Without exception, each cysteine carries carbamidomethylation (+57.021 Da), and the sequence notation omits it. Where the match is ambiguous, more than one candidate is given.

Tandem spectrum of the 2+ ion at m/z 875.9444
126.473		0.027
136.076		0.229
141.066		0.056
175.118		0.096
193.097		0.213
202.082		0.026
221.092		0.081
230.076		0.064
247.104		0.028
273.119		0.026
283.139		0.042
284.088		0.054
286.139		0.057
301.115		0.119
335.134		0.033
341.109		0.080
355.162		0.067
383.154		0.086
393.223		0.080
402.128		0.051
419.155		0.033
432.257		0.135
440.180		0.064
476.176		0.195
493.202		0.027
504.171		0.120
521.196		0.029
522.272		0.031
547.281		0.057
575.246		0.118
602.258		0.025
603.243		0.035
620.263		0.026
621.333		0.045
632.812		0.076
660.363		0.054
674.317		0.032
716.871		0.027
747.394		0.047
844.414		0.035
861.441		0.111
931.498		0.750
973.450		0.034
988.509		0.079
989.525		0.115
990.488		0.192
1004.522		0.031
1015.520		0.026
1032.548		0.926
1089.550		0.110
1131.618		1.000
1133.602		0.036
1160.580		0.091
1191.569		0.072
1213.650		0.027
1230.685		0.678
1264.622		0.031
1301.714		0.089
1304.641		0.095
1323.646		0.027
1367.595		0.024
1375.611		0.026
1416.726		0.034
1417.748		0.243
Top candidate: GYNN[+0.9840]AVVTPNVVEFAR
Estimated confidence: 0.90
Alternatives: GYN[+0.9840]NAVVTPNVVEFAR, 0.05
The fragments leave the site open.
Calculated mass: 1749.8686 Da
Mass error: +3.2 ppm
Matched intensity: 64%
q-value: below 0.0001
Source protein: ATP-dependent (S)-NAD(P)H-hydrate dehydratase (SMACR_05960, A0A8S8ZX70)
Residues: 213-228
Species: Sordaria macrospora
Order not shown by the fragments: G1-Y2, P9-V11, F14-A15
Peak assignments (best match):
m/z 175.12: y1
m/z 393.22: y3
m/z 522.27: y4
m/z 621.33: y5
m/z 931.50: y8
m/z 1032.55: y9
m/z 1131.62: y10
m/z 1230.69: y11
m/z 1301.71: y12
m/z 1416.73: y13
m/z 221.09: b2
m/z 335.13: b3
m/z 521.20: b5
m/z 620.26: b6
m/z 1015.52: y9-NH3
m/z 1213.65: y11-NH3
m/z 504.17: b5-NH3
m/z 602.26: b6-H2O
m/z 603.24: b6-NH3
m/z 193.10: a2
m/z 493.20: a5
m/z 202.08: internal NN[+0.9840]-CO
m/z 230.08: internal NN[+0.9840]
m/z 286.14: internal N[+0.9840]AV
m/z 301.12: internal NN[+0.9840]A
m/z 136.08: immonium Y

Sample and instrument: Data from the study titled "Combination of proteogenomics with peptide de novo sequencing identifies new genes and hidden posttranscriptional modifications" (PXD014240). Organism of origin: Sordaria macrospora. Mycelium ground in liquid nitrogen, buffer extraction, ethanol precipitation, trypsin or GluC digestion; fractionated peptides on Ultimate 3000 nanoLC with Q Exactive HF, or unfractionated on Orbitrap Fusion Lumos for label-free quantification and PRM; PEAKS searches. Sample details: strain: R19027 (wild type); genotype: wild type; genome: PRJNA391581; material: mycelium; time: 7 days; medium: BMM liquid medium; method: trypsin digestion, pH 8. Enzyme used for proteolysis: trypsin.